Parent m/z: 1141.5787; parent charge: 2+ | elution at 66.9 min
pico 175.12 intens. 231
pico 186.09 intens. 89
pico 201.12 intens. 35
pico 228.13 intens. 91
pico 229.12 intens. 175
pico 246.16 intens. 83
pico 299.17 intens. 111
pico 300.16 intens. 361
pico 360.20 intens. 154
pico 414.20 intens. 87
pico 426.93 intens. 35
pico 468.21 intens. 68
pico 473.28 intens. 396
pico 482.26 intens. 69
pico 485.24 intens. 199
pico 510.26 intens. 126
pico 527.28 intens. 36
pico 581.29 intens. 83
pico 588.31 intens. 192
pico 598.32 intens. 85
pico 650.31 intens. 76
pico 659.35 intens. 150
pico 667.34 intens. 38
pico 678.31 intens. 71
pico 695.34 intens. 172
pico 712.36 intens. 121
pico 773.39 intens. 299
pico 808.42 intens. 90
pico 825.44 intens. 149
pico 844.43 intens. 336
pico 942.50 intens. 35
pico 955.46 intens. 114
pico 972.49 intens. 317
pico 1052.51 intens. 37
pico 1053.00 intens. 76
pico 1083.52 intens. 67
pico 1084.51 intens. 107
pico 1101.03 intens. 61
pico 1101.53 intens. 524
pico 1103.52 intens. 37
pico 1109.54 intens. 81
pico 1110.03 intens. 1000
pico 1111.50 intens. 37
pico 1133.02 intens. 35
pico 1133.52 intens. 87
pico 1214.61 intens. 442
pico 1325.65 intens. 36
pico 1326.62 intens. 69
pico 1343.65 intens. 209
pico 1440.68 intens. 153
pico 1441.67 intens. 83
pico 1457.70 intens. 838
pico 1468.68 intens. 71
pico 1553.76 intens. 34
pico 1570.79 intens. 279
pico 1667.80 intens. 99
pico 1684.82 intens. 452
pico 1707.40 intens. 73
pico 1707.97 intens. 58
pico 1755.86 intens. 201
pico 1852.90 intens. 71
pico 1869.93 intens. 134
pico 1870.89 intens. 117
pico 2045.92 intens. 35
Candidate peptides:
#1 IDALNANINELEQANADLNAR, 99%
Mods: none | Elemental formula: C94H156N30O36 | Monoisotopic mass: 2281.1299 Da | Precursor mass error: +5.7 ppm | Matched intensity: 76% | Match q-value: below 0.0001 | Source protein: Lamin Dm0 (Lam, P08928) | Species: Drosophila melanogaster
Fragment matches: y1 at 175.12, y2 at 246.16, y3 at 360.20, y4 at 473.28, y5 at 588.31, y6 at 659.35, y7 at 773.39, y8 at 844.43, y9 at 972.49, y10 at 1101.53, y11 at 1214.61, y12 at 1343.65, y13 at 1457.70, y14 at 1570.79, y15 at 1684.82, y16 at 1755.86, y17 at 1869.93, b2 at 229.12, b3 at 300.16, b5 at 527.28, b6 at 598.32, b7 at 712.36, b8 at 825.44, y9-NH3 at 955.46, y10-H2O at 1083.52, y10-NH3 at 1084.51, y12-H2O at 1325.65, y12-NH3 at 1326.62, y13-NH3 at 1440.68, y14-NH3 at 1553.76, y15-NH3 at 1667.80, y17-NH3 at 1852.90, b5-NH3 at 510.26, b6-NH3 at 581.29, b7-NH3 at 695.34, b8-NH3 at 808.42, a2 at 201.12, int NA at 186.09, int LN at 228.13, int ALN at 299.17, int DALN at 414.20

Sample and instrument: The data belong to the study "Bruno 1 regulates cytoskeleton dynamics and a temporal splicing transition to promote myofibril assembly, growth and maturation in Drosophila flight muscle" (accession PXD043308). The specimen is from Drosophila melanogaster. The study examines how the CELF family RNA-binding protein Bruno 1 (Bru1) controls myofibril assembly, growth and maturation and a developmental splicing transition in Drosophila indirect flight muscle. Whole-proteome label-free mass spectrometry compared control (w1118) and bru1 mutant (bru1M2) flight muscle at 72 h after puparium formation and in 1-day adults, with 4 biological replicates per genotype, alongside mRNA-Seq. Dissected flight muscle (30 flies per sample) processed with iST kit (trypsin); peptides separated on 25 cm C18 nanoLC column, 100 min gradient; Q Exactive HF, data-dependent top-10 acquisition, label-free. Recorded for this sample: material: flight muscle. Digested with trypsin. Instrument: Q Exactive HF (fragmentation by HCD).